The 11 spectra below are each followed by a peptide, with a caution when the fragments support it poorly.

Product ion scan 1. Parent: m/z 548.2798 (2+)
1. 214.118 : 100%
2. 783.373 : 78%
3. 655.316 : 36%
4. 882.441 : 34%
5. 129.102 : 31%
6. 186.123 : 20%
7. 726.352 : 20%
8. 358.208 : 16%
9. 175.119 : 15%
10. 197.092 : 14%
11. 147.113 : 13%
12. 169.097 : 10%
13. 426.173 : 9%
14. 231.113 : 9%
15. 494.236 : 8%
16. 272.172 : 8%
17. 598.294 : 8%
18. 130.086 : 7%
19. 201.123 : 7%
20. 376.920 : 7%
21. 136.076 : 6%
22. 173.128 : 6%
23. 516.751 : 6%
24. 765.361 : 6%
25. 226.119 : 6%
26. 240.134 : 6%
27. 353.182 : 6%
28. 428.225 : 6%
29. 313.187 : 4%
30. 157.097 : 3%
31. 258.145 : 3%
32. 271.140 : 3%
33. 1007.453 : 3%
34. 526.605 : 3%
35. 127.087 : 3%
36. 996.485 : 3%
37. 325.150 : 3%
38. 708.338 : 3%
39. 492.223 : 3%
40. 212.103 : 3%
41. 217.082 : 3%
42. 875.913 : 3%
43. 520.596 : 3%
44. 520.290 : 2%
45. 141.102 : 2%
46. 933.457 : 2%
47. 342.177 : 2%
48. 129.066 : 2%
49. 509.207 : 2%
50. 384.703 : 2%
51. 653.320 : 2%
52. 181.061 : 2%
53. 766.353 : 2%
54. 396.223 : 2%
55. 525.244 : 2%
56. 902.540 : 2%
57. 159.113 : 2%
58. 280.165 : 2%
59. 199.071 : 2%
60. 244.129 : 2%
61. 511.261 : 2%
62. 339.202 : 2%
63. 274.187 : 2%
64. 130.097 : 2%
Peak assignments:
int(GA)	129.066
y1-H2O	129.102
y1-NH3	130.086
y1	147.113
int(VG)	157.097
a2	186.123
b2-NH3	197.092
int(PN)	212.103
b2	214.118
y2-NH3	244.129
int(NVG)	271.140
b3	313.187
int(NVGA)	342.177
b4-NH3	353.182
y3	358.208
y4-NH3	494.236
y4	511.261
y5	598.294
y6	655.316
y7-H2O	708.338
y7	726.352
y8-H2O	765.361
y8-NH3	766.353
y8	783.373
y9	882.441
y10	996.485
First choice: VNVGAGSH[+15.9949]PNK (75%)

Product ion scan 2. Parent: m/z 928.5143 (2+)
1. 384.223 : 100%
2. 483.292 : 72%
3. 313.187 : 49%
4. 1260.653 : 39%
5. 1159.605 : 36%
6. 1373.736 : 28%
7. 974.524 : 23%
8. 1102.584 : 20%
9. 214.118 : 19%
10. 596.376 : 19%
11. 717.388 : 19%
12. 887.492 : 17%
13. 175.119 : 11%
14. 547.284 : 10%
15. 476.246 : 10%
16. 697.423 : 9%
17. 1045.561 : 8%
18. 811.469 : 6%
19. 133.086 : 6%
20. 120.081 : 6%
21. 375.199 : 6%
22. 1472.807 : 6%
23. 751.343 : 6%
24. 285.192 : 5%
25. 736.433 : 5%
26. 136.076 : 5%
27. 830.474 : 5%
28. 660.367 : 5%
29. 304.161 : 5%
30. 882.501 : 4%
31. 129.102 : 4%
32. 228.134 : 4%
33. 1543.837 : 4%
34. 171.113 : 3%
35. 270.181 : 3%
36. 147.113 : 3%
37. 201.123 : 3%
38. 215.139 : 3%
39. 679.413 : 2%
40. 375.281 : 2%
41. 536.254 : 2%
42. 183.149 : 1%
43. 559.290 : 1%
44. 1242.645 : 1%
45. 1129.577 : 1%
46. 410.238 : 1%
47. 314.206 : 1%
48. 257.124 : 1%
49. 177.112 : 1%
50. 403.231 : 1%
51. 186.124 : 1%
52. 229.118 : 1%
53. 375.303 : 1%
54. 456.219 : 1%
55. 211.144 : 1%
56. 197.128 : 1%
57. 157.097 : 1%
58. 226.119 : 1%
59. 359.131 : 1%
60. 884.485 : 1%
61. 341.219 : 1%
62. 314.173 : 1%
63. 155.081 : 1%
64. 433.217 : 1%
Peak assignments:
int(VA)	171.113
y1	175.119
a2	186.124
int(IT-H2O)	197.128
b2	214.118
int(IT)	215.139
int(GLG)	228.134
int(VAV)	270.181
a3	285.192
y2	304.161
b3	313.187
int(VIT)	314.206
int(GLGL)	341.219
y3	375.199
b4	384.223
y4	476.246
b5	483.292
y5	547.284
b6	596.376
y6	660.367
b7-H2O	679.413
b7	697.423
y7	717.388
b8-H2O	736.433
b9	811.469
y8	830.474
b10	882.501
y9	887.492
y10	974.524
y11	1045.561
y12	1102.584
y13	1159.605
y14-H2O	1242.645
y14	1260.653
y15	1373.736
y16	1472.807
y17	1543.837
First choice: [+43.0058]-GLVAVITGGASGLGLATAER (90%)
Molecular formula: C79H138N24O27
Matched intensity: 91%

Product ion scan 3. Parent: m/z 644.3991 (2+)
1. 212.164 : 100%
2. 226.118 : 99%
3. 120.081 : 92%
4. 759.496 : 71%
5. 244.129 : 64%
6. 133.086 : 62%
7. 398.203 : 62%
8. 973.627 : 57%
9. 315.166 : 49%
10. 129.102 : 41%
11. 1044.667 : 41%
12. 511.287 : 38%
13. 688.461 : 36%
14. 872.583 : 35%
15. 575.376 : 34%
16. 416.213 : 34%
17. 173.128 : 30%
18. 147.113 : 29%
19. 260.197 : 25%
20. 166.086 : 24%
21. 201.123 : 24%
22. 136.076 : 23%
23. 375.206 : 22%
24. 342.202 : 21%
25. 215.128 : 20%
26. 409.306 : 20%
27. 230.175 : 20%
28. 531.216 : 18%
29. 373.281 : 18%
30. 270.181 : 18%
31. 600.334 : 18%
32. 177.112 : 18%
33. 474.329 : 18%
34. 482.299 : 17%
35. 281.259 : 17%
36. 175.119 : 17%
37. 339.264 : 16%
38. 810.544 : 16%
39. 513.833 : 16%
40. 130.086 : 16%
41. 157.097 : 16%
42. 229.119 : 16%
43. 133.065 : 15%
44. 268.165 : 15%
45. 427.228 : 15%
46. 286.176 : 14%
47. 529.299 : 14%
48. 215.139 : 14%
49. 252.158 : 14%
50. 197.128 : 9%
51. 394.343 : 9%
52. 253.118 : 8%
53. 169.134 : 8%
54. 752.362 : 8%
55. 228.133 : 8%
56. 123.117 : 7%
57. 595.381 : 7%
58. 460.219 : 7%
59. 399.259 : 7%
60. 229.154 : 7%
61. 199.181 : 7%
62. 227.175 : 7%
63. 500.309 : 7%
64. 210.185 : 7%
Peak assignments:
y1-H2O	129.102
y1-NH3	130.086
y1	147.113
int(TL-H2O)	197.128
int(LL-CO)	199.181
int(TL)	215.139
b2-H2O	226.118
int(LL)	227.175
b2	244.129
y2	260.197
int(IAT-H2O)	268.165
int(IAT)	286.176
b3	315.166
y3	373.281
b4-H2O	398.203
int(IATL)	399.259
b4	416.213
y4	474.329
b5-H2O	511.287
y10-H2O^2	513.833
b5	529.299
y5	575.376
b6	600.334
y6	688.461
y7	759.496
y8	872.583
y9	973.627
y10	1044.667
First choice: [+43.0058]-SIATLAITTLLK (90%)
Molecular formula: C58H106N14O18
Matched intensity: 54%

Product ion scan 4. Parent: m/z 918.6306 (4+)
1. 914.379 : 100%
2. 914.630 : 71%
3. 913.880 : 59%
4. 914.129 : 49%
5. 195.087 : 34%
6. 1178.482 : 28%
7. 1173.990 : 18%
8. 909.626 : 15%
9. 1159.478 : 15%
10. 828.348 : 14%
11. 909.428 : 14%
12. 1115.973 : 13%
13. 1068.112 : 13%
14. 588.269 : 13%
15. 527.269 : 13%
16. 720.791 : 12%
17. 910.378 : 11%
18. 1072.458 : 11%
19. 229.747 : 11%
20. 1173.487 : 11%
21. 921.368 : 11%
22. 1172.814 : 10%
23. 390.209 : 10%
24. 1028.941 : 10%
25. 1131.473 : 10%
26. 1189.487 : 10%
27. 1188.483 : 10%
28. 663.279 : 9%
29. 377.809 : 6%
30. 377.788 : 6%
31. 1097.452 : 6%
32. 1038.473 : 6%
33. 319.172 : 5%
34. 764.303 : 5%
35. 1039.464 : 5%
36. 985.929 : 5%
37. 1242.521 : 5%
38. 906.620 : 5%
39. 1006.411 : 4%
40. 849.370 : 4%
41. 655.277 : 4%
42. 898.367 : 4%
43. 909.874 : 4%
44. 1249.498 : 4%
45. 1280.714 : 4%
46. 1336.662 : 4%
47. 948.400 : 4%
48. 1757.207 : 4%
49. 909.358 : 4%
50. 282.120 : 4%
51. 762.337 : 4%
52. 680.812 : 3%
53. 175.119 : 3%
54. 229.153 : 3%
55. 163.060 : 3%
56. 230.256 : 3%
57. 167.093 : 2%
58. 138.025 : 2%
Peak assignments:
a2	167.093
y1	175.119
b2	195.087
b3	282.120
y3	319.172
y4	390.209
y5	527.269
y11^2	588.269
b7	655.277
b14^2	663.279
y13^2	680.812
b15^2	720.791
y14^2	762.337
b16^2	764.303
y24^3	828.348
y16^2	849.370
b10-H2O	898.367
y9	909.428
prec-H2O^4	913.880
prec-NH3^4	914.129
prec-NH3^4 M+1	914.379
prec-NH3^4 M+2	914.630
b28^3	921.368
y18-NH3^2	948.400
y20^2	1028.941
y10	1038.473
y21^2	1072.458
y22^2	1115.973
y35^3	1159.478
y23^2	1173.487
y23^2 M+1	1173.990
y36^3	1178.482
b13	1188.483
b13 M+1	1189.487
First choice: HGSTSGQSSSSGQHDSSSGQSSSYGQHESASHHASGR picked at isotope +1 (99%)
Molecular formula: C141H212N54O63
Matched intensity: 80%

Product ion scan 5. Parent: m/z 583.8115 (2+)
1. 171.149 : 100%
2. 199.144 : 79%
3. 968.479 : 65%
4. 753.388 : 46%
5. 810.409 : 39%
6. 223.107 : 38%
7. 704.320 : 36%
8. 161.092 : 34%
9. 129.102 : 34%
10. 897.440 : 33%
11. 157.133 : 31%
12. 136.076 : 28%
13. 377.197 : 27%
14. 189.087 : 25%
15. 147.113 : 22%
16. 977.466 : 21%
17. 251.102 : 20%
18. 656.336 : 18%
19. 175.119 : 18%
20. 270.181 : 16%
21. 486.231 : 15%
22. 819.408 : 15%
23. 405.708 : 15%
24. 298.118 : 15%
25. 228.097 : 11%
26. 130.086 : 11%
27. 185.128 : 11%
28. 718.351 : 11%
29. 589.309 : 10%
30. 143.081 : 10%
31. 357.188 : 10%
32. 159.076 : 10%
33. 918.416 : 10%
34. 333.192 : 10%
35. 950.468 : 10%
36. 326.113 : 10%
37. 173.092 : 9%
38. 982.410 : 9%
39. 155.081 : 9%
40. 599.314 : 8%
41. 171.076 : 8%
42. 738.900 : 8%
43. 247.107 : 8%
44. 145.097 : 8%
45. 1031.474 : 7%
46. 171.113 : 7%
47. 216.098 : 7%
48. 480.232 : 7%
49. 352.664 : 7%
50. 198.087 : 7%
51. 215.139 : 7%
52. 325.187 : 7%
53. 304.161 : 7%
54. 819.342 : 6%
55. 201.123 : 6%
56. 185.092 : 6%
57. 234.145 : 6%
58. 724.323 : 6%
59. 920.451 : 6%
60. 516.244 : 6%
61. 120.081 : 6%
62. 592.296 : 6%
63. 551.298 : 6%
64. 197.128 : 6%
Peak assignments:
y1-H2O	129.102
y1-NH3	130.086
y1	147.113
int(GP)	155.081
int(AS)	159.076
int(VA)	171.113
a2	171.149
int(ASG-H2O)	198.087
b2	199.144
int(ASG)	216.098
b3	270.181
int(GPGL)	325.187
y3	357.188
y7^2	377.197
y8^2	405.708
y4	486.231
y5	599.314
y6	656.336
y7	753.388
y8	810.409
y9	897.440
y10-H2O	950.468
y10	968.479
First choice: VVASGPGLEH[+15.9949]GK (75%)

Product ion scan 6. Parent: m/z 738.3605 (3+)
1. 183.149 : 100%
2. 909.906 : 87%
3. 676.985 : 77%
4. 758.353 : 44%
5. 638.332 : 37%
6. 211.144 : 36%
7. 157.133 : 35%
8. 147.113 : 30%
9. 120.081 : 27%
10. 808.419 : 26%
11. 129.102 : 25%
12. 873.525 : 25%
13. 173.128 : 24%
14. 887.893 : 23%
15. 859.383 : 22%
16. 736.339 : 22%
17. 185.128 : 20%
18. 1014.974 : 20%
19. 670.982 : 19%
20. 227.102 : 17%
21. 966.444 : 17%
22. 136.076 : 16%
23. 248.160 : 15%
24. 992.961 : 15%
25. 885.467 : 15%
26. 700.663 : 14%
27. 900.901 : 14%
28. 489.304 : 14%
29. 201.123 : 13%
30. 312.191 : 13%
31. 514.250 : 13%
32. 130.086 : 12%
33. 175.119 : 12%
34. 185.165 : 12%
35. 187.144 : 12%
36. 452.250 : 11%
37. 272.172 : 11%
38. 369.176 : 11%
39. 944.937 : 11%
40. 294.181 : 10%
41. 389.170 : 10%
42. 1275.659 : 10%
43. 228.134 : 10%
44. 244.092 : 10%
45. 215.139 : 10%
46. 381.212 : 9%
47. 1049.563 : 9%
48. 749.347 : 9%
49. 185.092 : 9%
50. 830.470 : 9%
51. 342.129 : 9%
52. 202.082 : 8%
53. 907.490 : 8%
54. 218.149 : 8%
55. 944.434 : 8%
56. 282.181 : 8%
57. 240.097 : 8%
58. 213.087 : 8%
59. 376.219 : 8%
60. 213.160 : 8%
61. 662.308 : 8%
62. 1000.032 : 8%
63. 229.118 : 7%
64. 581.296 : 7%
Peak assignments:
immonium F	120.081
y1-H2O	129.102
y1-NH3	130.086
y1	147.113
a2	157.133
b2	185.128
int(AVG)	228.134
b3	282.181
y2	294.181
int(PIT)	312.191
y3	381.212
y4	452.250
y5	581.296
y20^3	676.985
y21^3	700.663
y8	808.419
y17^2	859.383
y18-H2O^2	900.901
y9	907.490
y18^2	909.906
y19^2	966.444
y20^2	1014.974
First choice: LAPITSDPTEATAVGAVEASFK plus a potassium ion in place of a proton (+37.956 Da), site not determined (90%)

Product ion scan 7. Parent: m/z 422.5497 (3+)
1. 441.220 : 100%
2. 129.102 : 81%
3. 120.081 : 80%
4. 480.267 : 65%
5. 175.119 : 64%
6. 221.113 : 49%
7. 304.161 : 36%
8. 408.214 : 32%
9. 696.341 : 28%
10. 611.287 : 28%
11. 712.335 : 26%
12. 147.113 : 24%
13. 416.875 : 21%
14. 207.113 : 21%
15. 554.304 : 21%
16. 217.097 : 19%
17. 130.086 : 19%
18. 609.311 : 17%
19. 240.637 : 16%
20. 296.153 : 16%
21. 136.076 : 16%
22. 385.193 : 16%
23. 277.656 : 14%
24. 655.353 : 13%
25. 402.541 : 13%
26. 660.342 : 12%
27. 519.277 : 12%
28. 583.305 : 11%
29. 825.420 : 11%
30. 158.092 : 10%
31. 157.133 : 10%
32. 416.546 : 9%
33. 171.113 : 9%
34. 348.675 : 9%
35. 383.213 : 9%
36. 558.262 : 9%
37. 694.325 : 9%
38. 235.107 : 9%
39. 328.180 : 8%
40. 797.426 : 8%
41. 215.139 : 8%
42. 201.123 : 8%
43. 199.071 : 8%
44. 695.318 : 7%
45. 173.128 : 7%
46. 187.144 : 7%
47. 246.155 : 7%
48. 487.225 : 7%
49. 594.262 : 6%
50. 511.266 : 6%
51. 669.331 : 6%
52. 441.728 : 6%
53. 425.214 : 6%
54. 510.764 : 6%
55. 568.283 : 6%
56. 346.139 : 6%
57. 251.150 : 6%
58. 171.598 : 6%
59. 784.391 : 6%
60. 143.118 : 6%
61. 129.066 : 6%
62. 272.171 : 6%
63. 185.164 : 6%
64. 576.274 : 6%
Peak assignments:
y1-NH3	158.092
y1	175.119
int(TL-CO)	187.144
int(TL)	215.139
y3^2	221.113
int(LH)	251.150
y4^2	277.656
y2	304.161
y5^2	328.180
b3	385.193
prec-H2O^3	416.546
prec-NH3^3	416.875
y3	441.220
y8-NH3^2	510.764
y8-NH3^2 M+1	511.266
y8^2	519.277
y4	554.304
y9^2	583.305
b5-NH3	594.262
b5	611.287
y5	655.353
b6-H2O	694.325
b6	712.335
y6	784.391
a7	797.426
b7	825.420
First choice: [+43.0058]-GQRPETLHER (85%)
Molecular formula: C51H84N20O18
Matched intensity: 45%

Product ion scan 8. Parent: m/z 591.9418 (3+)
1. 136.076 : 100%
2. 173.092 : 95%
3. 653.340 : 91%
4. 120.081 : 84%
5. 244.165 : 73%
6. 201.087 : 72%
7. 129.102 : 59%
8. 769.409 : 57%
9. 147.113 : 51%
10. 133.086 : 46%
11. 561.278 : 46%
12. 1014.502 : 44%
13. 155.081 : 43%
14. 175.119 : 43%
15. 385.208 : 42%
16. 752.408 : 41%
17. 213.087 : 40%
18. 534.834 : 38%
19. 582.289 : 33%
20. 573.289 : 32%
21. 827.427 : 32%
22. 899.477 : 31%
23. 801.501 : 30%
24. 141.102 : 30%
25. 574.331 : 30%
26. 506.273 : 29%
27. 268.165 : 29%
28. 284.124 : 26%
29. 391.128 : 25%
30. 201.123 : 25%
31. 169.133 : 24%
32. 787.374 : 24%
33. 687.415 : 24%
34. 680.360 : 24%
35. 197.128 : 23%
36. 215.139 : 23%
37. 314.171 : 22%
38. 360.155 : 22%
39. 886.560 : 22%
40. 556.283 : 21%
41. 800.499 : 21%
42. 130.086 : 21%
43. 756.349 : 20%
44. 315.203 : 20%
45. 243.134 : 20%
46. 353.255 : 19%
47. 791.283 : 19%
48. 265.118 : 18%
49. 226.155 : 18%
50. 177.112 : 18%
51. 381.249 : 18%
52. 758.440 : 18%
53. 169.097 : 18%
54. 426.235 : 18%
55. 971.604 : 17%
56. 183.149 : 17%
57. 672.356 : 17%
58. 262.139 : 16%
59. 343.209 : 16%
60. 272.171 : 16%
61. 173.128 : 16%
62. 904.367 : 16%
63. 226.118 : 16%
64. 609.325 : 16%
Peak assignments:
immonium F	120.081
y1-H2O	129.102
y1-NH3	130.086
immonium Y	136.076
y1	147.113
a2	173.092
b2	201.087
y2-H2O	226.155
y2	244.165
y3	315.203
y7^2	385.208
y4-H2O	426.235
y5	573.289
y6	672.356
y7	769.409
y13^2	787.374
b6	791.283
b7	904.367
First choice: AEEYEFLTPVEEAPK, carrying a sodium ion in place of a proton (+21.982 Da) at an undetermined site (90%)

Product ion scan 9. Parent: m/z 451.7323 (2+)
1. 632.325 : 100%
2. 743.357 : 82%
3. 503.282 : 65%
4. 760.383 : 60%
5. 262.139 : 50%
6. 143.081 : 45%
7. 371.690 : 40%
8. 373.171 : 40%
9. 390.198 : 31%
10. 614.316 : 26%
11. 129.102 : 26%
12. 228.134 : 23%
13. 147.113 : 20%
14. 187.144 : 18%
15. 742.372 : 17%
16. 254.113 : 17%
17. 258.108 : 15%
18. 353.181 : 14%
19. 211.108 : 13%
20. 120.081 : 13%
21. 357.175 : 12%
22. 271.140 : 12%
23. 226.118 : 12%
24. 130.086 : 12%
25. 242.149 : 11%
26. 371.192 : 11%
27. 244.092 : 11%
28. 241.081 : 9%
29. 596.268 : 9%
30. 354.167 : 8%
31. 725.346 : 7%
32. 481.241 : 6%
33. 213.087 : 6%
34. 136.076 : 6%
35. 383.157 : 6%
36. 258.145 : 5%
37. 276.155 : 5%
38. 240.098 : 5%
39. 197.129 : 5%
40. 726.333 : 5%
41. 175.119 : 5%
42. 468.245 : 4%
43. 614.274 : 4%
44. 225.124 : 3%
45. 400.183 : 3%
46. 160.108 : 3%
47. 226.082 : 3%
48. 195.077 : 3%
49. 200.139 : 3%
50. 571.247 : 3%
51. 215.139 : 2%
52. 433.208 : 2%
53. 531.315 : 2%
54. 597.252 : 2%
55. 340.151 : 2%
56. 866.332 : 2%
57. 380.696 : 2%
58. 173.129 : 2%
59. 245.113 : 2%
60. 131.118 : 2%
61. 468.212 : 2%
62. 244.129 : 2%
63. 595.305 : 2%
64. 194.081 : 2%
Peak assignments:
y1-H2O	129.102
y1-NH3	130.086
b1	143.081
y1	147.113
int(QE-H2O)	240.098
int(LQ)	242.149
int(QD)	244.092
y2-H2O	244.129
y2-NH3	245.113
b2-NH3	254.113
int(QE)	258.108
y2	262.139
b2	271.140
int(QEL-H2O)	353.181
int(LQD)	357.175
int(QEL)	371.192
y6-H2O^2	371.690
y3-NH3	373.171
y6^2	380.696
b3-NH3	383.157
y3	390.198
b3	400.183
y4	503.282
y5-H2O	614.316
y5	632.325
y6-H2O	742.372
y6-NH3	743.357
y6	760.383
First choice: [+43.0058]-VQELQDK (80%)

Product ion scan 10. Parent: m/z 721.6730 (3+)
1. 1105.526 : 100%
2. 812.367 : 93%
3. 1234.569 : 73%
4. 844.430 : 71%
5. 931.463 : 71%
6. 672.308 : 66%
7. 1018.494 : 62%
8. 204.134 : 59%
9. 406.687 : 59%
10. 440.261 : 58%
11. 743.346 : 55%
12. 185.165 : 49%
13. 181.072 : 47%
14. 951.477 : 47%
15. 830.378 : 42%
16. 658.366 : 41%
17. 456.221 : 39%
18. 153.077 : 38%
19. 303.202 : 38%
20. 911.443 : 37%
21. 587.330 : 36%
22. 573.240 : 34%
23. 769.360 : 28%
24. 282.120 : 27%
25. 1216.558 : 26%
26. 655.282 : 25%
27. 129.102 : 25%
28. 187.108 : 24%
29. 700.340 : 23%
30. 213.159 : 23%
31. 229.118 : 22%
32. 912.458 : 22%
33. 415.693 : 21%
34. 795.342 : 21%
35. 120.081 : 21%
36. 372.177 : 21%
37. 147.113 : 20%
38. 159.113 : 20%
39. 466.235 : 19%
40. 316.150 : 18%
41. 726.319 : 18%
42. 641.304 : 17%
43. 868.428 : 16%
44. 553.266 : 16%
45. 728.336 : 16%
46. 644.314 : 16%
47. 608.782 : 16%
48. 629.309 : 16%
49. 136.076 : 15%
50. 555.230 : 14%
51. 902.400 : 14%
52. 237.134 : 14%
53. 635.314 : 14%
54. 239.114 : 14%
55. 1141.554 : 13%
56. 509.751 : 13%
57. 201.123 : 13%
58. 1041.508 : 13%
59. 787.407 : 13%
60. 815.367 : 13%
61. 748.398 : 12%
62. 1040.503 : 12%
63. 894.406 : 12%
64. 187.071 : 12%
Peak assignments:
immonium F	120.081
y1-H2O	129.102
y1	147.113
a1	153.077
b1	181.072
int(GE)	187.071
y2-NH3	187.108
int(VE-CO)	201.123
y2	204.134
int(VE)	229.118
int(HV)	237.134
b2	282.120
y3	303.202
int(SVE)	316.150
b7^2	372.177
b8-H2O^2	406.687
b8^2	415.693
y4	440.261
b9-H2O^2	456.221
y9^2	466.235
y10^2	509.751
y11^2	553.266
b5-H2O	555.230
b5	573.240
y5	587.330
y12-H2O^2	608.782
a6	644.314
y6	658.366
b6	672.308
b7	743.346
y7	787.407
b8-H2O	812.367
b8	830.378
y8	844.430
b9-H2O	911.443
y9	931.463
y10	1018.494
y11	1105.526
y12-H2O	1216.558
y12	1234.569
First choice: [+43.0058]-HTFSGVASVESSSGEAFHVGK (85%)
Molecular formula: C93H139N27O33
Matched intensity: 76%

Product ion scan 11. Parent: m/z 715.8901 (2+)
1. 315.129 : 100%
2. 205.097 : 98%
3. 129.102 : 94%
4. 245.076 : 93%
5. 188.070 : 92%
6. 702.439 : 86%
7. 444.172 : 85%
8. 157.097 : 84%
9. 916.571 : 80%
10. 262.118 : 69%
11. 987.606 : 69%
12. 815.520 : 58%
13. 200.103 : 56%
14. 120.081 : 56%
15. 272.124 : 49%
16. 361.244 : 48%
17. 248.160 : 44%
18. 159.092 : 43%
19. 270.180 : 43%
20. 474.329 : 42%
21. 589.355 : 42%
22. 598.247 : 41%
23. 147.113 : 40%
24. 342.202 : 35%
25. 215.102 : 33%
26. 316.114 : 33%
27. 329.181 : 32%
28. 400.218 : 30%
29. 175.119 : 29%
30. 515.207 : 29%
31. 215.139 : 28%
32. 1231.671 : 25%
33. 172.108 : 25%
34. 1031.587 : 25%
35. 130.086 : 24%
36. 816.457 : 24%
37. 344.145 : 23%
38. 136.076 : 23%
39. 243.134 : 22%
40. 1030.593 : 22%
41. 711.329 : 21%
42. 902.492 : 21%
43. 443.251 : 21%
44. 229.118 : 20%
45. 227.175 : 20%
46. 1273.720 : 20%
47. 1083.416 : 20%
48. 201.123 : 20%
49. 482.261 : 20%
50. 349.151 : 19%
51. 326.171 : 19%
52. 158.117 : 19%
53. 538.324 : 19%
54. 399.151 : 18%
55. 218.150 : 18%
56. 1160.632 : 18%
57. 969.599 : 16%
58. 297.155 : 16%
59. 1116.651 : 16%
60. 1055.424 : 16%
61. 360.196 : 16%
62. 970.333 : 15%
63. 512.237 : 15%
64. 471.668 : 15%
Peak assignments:
y1-H2O	129.102
y1-NH3	130.086
y1	147.113
a2	172.108
b2	200.103
y2	248.160
b3	315.129
int(DEA)	316.114
int(IID)	342.202
int(VDE)	344.145
y3	361.244
int(TIID)	443.251
b4	444.172
y4	474.329
b5	515.207
y5	589.355
b6-H2O	598.247
y6	702.439
b7-H2O	711.329
y7	815.520
y8	916.571
y9-H2O	969.599
y9	987.606
y10	1116.651
y11	1231.671
First choice: [+43.0058]-GVDEATIIDILTK (90%)
Molecular formula: C62H107N15O23
Matched intensity: 48%

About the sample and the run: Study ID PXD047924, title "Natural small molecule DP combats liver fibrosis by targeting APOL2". Derived from Homo sapiens. Sample details: strain: LX-2; material: hepatic stellate cell lysate (in vitro labeling); comparison: 10 µM DP-PT probe versus 10 µM DP-PT probe plus 50 µM DP. Proteins were cut into peptides with trypsin. Fragmentation: HCD; instrument: Q Exactive.